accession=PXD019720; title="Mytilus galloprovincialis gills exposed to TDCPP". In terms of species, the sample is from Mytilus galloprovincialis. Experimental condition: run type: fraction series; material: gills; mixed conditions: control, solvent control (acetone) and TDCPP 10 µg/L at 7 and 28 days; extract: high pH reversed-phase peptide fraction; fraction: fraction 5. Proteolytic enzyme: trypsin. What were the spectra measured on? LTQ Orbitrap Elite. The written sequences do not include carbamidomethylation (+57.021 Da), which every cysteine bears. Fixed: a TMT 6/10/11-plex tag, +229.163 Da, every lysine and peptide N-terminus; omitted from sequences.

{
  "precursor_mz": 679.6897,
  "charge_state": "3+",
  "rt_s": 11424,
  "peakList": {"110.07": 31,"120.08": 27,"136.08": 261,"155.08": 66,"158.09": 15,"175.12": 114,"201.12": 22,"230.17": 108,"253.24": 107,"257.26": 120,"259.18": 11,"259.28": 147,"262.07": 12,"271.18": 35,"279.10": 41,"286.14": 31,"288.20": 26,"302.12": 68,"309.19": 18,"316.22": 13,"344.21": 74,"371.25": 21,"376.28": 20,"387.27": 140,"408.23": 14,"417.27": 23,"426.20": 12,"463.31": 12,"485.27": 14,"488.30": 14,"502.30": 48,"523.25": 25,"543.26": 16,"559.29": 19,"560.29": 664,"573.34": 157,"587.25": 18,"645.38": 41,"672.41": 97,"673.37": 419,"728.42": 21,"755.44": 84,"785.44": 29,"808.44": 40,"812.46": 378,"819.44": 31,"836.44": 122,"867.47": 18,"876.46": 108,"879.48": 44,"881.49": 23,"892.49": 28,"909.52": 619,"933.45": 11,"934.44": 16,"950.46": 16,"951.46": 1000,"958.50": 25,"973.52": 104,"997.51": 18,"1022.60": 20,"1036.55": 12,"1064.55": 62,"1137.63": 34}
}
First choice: NTDLYDLPGM[Oxidation]VADVLR, almost certain, 99%
Calculated monoisotopic mass: 2036.0451 Da | Share of listed intensity explained: 86% | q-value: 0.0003 | Protein: Mitochondria-eating protein (MGAL_10B062351, A0A8B6E895) | Organism: Mytilus galloprovincialis | Measured neutral mass: 2036.047 Da
Peak assignments:
m/z 951.46: b6
m/z 560.29: b3
m/z 909.52: y9-CH4SO
m/z 673.37: b4
m/z 812.46: y8-CH4SO
m/z 136.08: immonium Y
m/z 573.34: y5
m/z 387.27: y3
m/z 836.44: b5
m/z 175.12: y1
m/z 876.46: y8
m/z 230.17: intact tag
m/z 973.52: y9
m/z 672.41: y6
m/z 755.44: y7-CH4SO
m/z 344.21: b1
m/z 302.12: internal PGM[Oxidation]
m/z 155.08: internal PG
m/z 1064.55: b7
m/z 502.30: y4
m/z 645.38: a4
m/z 279.10: internal YD
m/z 808.44: a5
m/z 271.18: y2-NH3
m/z 1137.63: y11-CH4SO
m/z 286.14: internal VAD
m/z 819.44: y7
m/z 288.20: y2
m/z 417.27: a2
m/z 1022.60: y10-CH4SO
m/z 587.25: internal PGM[Oxidation]VAD
m/z 934.44: b6-NH3
m/z 543.26: b3-NH3
m/z 158.09: y1-NH3
m/z 485.27: y4-NH3
m/z 316.22: a1
m/z 1036.55: a7
m/z 933.45: b6-H2O